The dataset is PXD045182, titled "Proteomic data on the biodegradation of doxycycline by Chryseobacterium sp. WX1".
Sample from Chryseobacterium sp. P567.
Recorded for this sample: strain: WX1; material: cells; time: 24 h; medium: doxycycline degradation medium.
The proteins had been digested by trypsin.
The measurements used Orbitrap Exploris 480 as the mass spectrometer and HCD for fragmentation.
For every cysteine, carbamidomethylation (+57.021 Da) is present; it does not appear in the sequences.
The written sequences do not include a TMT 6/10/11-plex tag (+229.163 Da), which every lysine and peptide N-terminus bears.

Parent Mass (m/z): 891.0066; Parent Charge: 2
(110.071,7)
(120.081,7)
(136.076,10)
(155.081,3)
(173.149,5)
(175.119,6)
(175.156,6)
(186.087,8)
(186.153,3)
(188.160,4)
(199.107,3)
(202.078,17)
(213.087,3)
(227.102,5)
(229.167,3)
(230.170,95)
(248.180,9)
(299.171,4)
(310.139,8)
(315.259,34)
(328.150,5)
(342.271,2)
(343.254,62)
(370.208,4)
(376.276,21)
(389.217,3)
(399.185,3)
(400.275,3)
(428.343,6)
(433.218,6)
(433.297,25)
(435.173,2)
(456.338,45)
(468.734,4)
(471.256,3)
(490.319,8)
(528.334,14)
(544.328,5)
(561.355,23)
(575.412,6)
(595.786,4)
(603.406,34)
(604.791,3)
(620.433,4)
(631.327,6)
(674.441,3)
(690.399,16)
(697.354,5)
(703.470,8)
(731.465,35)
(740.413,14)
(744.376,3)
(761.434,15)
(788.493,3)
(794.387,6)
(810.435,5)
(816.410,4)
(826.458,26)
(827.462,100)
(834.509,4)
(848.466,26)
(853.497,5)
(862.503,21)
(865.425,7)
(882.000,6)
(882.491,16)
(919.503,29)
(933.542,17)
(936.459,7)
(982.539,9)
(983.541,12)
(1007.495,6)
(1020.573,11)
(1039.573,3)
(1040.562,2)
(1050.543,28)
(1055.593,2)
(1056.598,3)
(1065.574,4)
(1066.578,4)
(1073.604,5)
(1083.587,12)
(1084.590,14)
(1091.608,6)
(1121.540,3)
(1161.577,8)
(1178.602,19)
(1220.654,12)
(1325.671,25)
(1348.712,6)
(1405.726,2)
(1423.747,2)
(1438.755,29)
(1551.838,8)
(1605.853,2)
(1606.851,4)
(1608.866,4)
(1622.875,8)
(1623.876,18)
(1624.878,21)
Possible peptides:
#1 ILFQMASAEQGK, 99%
Mods: only the fixed ones
Monoisotopic mass: 1779.9959 Da
Mass error: +1.5 ppm
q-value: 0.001
Precursor neutral mass: 1779.999 Da
Order taken from the database: none
Fragment ions: 120.081 -> Imm-F, 186.087 -> internal-QG, 230.170 -> tag ion, 315.259 -> a1, 343.254 -> b1, 376.276 -> y1, 389.217 -> internal-LFQ, 428.343 -> a2, 433.297 -> y2, 456.338 -> b2, 544.328 -> y3-17, 561.355 -> y3, 575.412 -> a3, 603.406 -> b3, 690.399 -> y4, 703.470 -> a4, 731.465 -> b4, 761.434 -> y5, 834.509 -> a5, 848.466 -> y6, 862.503 -> b5, 882.000 -> precursor-18^2, 882.491 -> precursor-17^2, 919.503 -> y7, 933.542 -> b6, 1020.573 -> b7, 1050.543 -> y8, 1073.604 -> b8-18, 1091.608 -> b8, 1161.577 -> y9-17, 1178.602 -> y9, 1220.654 -> b9, 1325.671 -> y10, 1348.712 -> b10, 1405.726 -> b11, 1438.755 -> y11